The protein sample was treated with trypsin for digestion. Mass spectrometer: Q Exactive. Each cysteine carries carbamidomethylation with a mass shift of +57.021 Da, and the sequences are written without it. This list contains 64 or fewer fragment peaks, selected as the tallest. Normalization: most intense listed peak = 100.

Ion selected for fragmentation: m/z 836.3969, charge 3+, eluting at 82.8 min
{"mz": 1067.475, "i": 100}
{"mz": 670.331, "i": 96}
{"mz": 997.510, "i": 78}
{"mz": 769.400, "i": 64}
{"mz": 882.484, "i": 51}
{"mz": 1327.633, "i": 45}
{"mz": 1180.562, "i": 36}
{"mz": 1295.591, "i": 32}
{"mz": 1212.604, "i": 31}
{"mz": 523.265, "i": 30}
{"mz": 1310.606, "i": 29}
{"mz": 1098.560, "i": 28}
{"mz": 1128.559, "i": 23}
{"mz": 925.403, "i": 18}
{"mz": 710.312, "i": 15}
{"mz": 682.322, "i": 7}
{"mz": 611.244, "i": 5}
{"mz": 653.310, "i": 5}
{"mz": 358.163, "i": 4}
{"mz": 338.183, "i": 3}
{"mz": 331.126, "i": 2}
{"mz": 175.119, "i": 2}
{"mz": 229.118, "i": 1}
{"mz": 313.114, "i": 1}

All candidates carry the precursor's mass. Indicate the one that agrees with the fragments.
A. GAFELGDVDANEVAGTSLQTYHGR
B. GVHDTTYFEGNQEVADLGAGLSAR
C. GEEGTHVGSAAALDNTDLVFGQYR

Chosen: C (GEEGTHVGSAAALDNTDLVFGQYR).

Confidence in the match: near certain
Peak labels:
1067.475,b12
670.331,y5
997.510,y8
769.400,y6
882.484,y7
1327.633,y11
1180.562,b13
1295.591,b14
1212.604,y10
523.265,y4
1310.606,y11-17
1098.560,y9
925.403,b10
710.312,b7
611.244,b6
653.310,y5-17
338.183,y2
331.126,int(DNT)
175.119,y1
229.118,int(LD)
313.114,int(DNT-18)